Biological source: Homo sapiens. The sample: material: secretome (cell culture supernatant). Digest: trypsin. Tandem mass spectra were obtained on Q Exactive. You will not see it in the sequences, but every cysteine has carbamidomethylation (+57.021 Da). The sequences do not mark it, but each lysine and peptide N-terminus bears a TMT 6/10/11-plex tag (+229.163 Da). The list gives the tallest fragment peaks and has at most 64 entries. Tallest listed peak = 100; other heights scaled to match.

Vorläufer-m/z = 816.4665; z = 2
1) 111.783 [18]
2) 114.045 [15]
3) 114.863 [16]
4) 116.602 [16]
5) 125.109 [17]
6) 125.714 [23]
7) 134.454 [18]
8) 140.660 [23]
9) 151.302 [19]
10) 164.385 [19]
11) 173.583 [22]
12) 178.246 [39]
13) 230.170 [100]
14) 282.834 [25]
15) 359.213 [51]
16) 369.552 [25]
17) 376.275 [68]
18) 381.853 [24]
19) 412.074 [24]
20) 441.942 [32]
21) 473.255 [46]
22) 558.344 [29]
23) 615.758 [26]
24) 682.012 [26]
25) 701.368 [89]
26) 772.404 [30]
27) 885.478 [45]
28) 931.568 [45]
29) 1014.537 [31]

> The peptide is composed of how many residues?
10 residues long.

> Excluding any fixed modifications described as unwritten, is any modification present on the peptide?
No modification to report.

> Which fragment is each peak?
376.275 y1, 931.568 y6, 359.213 b1, 473.255 b2, 701.368 b4, 772.404 b5, 885.478 b6, 1014.537 b7, 558.344 a3, 230.170 cleaved tag

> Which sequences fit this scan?
ENIDALEELK
Confidence: very high, 99%

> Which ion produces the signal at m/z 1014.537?
m/z 1014.537 is assigned as b7, that is, the first 7 residues (ENIDALE), charge 1+.